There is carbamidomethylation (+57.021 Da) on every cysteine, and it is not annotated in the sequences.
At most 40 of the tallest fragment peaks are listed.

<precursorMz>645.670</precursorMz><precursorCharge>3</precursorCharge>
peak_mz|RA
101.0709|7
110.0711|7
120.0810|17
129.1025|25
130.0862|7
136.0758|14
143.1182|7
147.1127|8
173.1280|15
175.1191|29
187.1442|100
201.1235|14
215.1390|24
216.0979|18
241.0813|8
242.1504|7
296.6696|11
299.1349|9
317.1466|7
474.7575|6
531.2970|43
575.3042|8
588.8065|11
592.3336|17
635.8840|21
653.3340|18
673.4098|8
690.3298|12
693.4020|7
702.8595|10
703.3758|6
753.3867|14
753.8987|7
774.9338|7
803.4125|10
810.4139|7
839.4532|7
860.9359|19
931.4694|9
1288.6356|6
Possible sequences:
1) TLTNTVEDIQIDNFRR | high, 99%
Molecular formula: C82H135N25O29; Calculated monoisotopic mass: 1933.9858 Da; Intensity explained: 76%; Bond coverage: 10 of 15; Order not fixed by the main ion series: T1-L2, Q10-D12, N13-R15
Identified fragments: 101.0709 is immonium Q, 120.0810 is immonium F, 173.1280 is int TV-CO, 175.1191 is y1, 187.1442 is a2, 201.1235 is int TV, 215.1390 is b2, 216.0979 is int TN, 242.1504 is int IQ, 296.6696 is y4 2+, 299.1349 is int TNT-H2O, 317.1466 is int TNT, 474.7575 is y7 2+, 531.2970 is y8 2+, 575.3042 is y4-NH3, 588.8065 is y9 2+, 592.3336 is y4, 653.3340 is y10 2+, 690.3298 is y5-NH3, 702.8595 is y11 2+, 753.3867 is y12 2+, 803.4125 is y6-NH3, 810.4139 is y13 2+, 860.9359 is y14 2+, 931.4694 is y7-NH3, 1288.6356 is y10-NH3

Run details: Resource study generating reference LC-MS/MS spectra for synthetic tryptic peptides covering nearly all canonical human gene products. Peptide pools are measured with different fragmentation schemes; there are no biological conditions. Sample conditions: run type: standard. The technique used to fragment the peptides was HCD. The sample consists of synthetic peptides.